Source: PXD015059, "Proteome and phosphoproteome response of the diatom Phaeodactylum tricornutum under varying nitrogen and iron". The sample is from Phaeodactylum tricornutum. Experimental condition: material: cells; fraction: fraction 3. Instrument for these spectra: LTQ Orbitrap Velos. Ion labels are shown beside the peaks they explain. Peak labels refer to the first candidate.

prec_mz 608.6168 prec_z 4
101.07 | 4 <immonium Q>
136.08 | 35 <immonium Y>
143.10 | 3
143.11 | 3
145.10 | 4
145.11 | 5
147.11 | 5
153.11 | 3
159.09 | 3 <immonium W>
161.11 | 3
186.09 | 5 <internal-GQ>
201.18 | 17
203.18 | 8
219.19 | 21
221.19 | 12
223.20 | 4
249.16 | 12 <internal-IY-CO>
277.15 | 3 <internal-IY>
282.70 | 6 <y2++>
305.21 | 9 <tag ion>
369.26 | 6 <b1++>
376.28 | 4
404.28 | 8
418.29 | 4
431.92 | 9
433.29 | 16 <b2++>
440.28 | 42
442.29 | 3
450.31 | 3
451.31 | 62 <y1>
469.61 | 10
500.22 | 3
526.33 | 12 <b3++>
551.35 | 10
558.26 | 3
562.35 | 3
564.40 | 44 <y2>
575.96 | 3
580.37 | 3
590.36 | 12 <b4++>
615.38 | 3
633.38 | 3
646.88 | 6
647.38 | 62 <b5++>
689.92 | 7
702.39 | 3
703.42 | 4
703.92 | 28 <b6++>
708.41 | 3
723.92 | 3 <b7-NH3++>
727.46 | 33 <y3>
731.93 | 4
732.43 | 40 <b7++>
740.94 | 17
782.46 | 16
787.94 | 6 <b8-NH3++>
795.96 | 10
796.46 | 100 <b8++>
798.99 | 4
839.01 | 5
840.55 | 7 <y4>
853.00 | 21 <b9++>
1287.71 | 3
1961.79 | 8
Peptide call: [+304.2054]-K[+304.2054]QWQNIGQIYIK[+304.2054]
Est. probability: 99%
Modified residues: an iTRAQ 8-plex tag on the N-terminus, an iTRAQ 8-plex tag on K1 and an iTRAQ 8-plex tag on K12
Molecular formula: C92[13C]21H183N28[15N]3O27
Error: -5.5 ppm
Measured neutral mass: 2430.438 Da
Residues whose order the peaks leave open: none